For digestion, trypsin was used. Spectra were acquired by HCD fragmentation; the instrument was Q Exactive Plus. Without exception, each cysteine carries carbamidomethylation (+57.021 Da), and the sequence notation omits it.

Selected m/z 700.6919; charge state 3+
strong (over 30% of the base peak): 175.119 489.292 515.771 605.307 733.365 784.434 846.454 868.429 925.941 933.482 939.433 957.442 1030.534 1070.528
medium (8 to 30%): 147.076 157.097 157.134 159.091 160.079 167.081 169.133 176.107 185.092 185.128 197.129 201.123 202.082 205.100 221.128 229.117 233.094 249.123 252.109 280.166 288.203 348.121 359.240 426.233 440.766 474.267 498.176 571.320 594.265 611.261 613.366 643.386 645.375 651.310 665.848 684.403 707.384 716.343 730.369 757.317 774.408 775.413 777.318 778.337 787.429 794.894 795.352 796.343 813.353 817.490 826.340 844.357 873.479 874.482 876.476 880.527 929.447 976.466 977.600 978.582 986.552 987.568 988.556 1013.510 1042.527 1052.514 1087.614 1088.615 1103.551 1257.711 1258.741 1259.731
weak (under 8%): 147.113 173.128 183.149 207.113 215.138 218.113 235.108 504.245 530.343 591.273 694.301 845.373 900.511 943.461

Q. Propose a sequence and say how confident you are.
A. SNSPAHYSLLPSLQMDALR
Estimated probability: 99%

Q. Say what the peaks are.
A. {"175.119": "y1", "202.082": "b2", "288.203": "y2", "359.240": "y3", "426.233": "int PSLQ", "474.267": "y4", "515.771": "y9^2", "594.265": "b6", "605.307": "y5", "716.343": "y6-NH3", "733.365": "y6", "826.340": "b8-H2O", "844.357": "b8", "846.454": "y7", "929.447": "a9", "933.482": "y8", "939.433": "b9-H2O", "957.442": "b9", "1013.510": "y9-NH3", "1030.534": "y9", "1042.527": "a10", "1052.514": "b10-H2O", "1070.528": "b10"}

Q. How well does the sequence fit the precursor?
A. +3.3 ppm, based on a calculated m/z of 700.6896.

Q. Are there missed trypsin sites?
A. None were missed.